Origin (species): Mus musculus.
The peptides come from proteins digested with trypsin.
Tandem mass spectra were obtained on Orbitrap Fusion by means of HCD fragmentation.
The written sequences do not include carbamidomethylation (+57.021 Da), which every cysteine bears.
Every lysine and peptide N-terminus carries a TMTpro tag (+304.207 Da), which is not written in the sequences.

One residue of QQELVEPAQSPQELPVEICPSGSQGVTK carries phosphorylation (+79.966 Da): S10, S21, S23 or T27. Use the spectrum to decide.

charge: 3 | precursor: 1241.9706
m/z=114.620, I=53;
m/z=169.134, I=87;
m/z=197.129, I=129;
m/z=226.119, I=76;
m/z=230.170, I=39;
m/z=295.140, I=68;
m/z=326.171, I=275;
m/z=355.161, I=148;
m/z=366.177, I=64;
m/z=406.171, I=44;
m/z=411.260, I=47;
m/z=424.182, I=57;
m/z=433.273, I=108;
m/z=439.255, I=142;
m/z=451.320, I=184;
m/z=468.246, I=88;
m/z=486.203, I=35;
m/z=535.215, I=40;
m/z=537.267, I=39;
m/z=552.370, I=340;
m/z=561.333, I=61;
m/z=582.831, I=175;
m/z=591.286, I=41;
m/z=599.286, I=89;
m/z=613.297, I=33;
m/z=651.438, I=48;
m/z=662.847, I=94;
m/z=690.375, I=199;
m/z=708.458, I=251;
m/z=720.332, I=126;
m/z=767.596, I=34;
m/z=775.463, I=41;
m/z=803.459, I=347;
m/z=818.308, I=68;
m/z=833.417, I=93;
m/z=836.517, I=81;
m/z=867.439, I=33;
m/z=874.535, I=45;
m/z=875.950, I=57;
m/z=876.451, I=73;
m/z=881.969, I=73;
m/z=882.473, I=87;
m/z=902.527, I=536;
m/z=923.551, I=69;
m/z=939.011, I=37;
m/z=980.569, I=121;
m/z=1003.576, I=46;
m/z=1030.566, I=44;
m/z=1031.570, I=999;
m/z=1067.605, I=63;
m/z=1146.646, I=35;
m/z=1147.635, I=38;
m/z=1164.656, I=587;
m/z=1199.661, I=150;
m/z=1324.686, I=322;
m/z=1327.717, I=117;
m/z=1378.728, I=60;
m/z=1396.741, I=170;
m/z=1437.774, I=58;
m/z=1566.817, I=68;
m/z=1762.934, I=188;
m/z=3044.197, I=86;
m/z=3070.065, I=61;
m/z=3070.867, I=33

The peptide is QQELVEPAQS(+79.97)PQELPVEICPSGSQGVTK, with the modification on S10. A fit to y9 at 1164.656, y10 at 1324.686 and y14 at 1762.934 is obtained with S10 and not with S21. Evidence: y9 at 1164.656, y10 at 1324.686 and y14 at 1762.934. Fits S10. Does not fit S23. Agreement with y2 at 552.370, y9 at 1164.656 and y10 at 1324.686 is found for S10 but not for T27.

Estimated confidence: very strong, 99%
Fragment ions: 451.32 y1, 552.37 y2, 651.44 y3, 708.46 y4, 836.52 y5, 923.55 y6, 980.57 y7, 1067.61 y8, 1164.66 y9, 582.83 y9(2+), 1324.69 y10, 662.85 y10(2+), 1437.77 y11, 1566.82 y12, 1762.93 y14, 881.97 y14(2+), 433.27 b1, 561.33 b2, 690.38 b3, 803.46 b4, 902.53 b5, 1031.57 b6, 1199.66 b8, 1327.72 b9, 1146.65 y9-18, 1147.64 y9-17, 1396.74 b10-98, 775.46 a4, 874.54 a5, 1003.58 a6, 169.13 int PV-28, 197.13 int PV, 226.12 int PQ, 326.17 int VEP, 355.16 int PQE, 439.26 int LVEP, 468.25 int PQEL, 599.29 int PVEIC, 882.47 y14(2+) M+1